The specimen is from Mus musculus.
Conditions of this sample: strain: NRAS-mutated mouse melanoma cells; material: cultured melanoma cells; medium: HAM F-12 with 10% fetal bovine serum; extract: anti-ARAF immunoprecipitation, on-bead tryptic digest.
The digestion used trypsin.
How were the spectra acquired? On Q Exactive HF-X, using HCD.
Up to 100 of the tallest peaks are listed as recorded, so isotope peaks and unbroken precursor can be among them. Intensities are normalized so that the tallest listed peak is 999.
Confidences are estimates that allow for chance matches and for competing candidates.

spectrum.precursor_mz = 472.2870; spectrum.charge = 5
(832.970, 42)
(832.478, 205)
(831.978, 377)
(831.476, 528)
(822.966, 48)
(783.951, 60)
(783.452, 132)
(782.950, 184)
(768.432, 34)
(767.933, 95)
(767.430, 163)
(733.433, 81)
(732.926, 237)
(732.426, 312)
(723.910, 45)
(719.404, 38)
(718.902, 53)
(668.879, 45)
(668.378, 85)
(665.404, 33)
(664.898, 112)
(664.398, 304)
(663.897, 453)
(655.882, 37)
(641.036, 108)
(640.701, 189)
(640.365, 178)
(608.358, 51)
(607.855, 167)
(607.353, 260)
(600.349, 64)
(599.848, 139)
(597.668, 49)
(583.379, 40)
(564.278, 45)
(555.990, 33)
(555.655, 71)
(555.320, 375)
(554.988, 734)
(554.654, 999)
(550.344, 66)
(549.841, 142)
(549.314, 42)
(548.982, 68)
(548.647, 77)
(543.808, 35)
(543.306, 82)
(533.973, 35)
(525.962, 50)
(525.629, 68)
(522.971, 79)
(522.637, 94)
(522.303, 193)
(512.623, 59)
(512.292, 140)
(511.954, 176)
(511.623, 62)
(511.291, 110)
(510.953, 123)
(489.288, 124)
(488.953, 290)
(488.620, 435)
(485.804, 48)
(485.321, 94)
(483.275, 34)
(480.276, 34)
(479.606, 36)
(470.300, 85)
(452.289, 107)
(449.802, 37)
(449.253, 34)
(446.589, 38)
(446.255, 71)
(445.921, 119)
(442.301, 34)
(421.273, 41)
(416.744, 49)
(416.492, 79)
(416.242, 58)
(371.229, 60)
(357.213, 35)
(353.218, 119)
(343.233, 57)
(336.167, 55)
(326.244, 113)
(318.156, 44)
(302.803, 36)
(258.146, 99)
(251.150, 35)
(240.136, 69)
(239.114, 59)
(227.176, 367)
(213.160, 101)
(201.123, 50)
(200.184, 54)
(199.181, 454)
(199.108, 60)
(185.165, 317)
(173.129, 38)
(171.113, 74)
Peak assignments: y8++ = 449.80, y9++ +A = 485.32, y10++ +E = 549.84, y11++ +D = 607.35, y12++ +L = 663.90, y13++ +H = 732.43, y13+++ = 488.62, y14++ +T = 782.95, y14+++ = 522.30, y15++ +P = 831.48, y15+++ = 554.65, y18+++ +SGI = 640.37, b2 +LL = 227.18, b3 +V = 326.24, b6 +ISG = 583.38, y13-NH3++ = 723.91, y15-NH3++ = 822.97, a2 = 199.18, int GI = 171.11, int IS-CO = 173.13, int LV-CO = 185.17, int PT = 199.11, int IS = 201.12, int LV = 213.16, int TH = 239.11, int ISG-H2O = 240.14, int HL = 251.15, int ISG = 258.15, int PTH-H2O = 318.16, int PTH = 336.17, int VISG = 357.21, int ISGI = 371.23, int IPTH = 449.25, int PTHLD = 564.28, a2 isotope = 200.18, y13+++ isotope = 488.95, y13+++ 2nd isotope = 489.29, y14+++ isotope = 522.64, y14+++ 2nd isotope = 522.97, y10++ isotope = 550.34, y15+++ isotope = 554.99, y15+++ 2nd isotope = 555.32, y15+++ 3rd isotope = 555.66, y11++ isotope = 607.86, y11++ 2nd isotope = 608.36, y18+++ isotope = 640.70, y18+++ 2nd isotope = 641.04, y12++ isotope = 664.40, y12++ 2nd isotope = 664.90, y12++ 3rd isotope = 665.40, y13++ isotope = 732.93, y13++ 2nd isotope = 733.43, y14++ isotope = 783.45, y14++ 2nd isotope = 783.95, y15++ isotope = 831.98, y15++ 2nd isotope = 832.48
Leading candidate: LLVISGIPTHLDEAVVRGAIRK, 99%
Molecular formula: C106H185N31O29 | Calculated mass: 2356.3954 Da | Mass error: +1.3 ppm | Cleavages seen: 12 of 21 | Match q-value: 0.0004 | From protein: HECT domain E3 ubiquitin protein ligase 4 (Hectd4, E9Q2E4) | Taxon: Mus musculus | Measured neutral mass: 2356.399 Da | Order not fixed by the main ion series: S5-G6, V15-K22